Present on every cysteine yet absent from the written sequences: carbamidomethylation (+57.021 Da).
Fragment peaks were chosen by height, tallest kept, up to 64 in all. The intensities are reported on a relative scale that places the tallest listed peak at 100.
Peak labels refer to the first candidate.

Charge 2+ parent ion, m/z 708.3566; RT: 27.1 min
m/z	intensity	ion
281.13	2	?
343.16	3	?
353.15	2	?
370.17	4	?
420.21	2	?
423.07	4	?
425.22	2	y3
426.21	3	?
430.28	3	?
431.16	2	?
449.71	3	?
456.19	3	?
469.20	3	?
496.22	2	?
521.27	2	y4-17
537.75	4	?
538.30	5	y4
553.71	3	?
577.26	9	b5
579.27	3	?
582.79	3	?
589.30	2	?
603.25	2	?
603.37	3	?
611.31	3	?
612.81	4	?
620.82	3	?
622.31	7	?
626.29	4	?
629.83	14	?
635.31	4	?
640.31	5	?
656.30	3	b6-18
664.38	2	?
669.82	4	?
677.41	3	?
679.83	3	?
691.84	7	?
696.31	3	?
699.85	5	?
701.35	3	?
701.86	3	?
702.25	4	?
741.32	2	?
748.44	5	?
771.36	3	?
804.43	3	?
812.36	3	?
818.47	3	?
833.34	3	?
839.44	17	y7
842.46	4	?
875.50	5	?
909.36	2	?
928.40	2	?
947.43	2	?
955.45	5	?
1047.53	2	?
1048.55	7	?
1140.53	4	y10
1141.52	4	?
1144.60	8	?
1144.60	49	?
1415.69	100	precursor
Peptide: FKGEDPGFIYSR
Assignment confidence: good, 90%
Modified residues: none
Precursor mass error: +7.4 ppm
Matched intensity: 36%
Cleavages seen: 4 of 11
Species: Brucella abortus
Residues whose order the peaks leave open: F1-K2, G3-D5, P6-F8, Y10-R12

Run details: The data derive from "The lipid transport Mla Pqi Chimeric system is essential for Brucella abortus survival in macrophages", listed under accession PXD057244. The sample was obtained from Brucella abortus. Cleavage enzyme: trypsin. Analysis was carried out on timsTOF Pro.